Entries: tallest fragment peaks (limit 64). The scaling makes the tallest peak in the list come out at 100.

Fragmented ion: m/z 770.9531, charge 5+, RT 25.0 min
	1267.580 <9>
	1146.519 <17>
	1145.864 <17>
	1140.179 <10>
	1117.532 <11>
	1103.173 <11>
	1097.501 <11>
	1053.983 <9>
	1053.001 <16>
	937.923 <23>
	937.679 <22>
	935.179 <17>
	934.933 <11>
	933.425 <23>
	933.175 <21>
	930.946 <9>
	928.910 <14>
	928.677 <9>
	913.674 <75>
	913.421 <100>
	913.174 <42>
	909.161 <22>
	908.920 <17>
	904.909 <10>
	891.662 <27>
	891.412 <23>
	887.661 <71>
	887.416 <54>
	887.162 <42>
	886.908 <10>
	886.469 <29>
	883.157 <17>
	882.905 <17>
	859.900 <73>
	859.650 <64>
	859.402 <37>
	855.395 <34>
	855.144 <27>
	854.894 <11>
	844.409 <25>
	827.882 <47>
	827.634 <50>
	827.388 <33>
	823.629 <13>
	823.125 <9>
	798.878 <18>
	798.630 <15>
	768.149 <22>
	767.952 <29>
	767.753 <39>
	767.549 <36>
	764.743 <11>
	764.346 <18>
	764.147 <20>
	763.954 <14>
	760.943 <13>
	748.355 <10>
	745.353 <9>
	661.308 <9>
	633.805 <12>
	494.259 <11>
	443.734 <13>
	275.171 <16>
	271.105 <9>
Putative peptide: NSSQQDNSSRESPSLEDEETKKEEETPKQEEQK
Est. probability: 90%
Modified residues: none
Monoisotopic mass: 3849.7260 Da
Error: +0.8 ppm
Backbone bonds with an ion: 8 of 32
Source protein: Remodeling and spacing factor 1 (RSF1, Q96T23)
Residues: 216-248
Protein's organism: Homo sapiens
Precursor neutral mass: 3849.729 Da
Order not shown by the fragments: N1-S12, P13-L15, D17-E18, E19-E25, P27-K28, Q29-E31, Q32-K33
Fragment annotation:
  271.105 b(3)-18
  275.171 y(2)
  443.734 y(7)^2
  494.259 y(8)^2
  661.308 y(5)
  745.353 y(18)^3
  767.549 precursor-17^5
  767.753 precursor-17^5 isotope
  767.952 precursor-17^5 2nd isotope
  768.149 precursor-17^5 3rd isotope
  844.409 y(21)^3
  886.469 y(7)
  930.946 y(15)^2
  1053.001 y(17)^2
  1117.532 y(18)^2

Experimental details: The sample comes from Homo sapiens. Recorded for this sample: strain: U2OS; treatment: hydroxyurea; time: 24 h; extract: His10-SUMO-2 conjugate purification (denaturing). The digestion used trypsin. Fragmentation was done with HCD.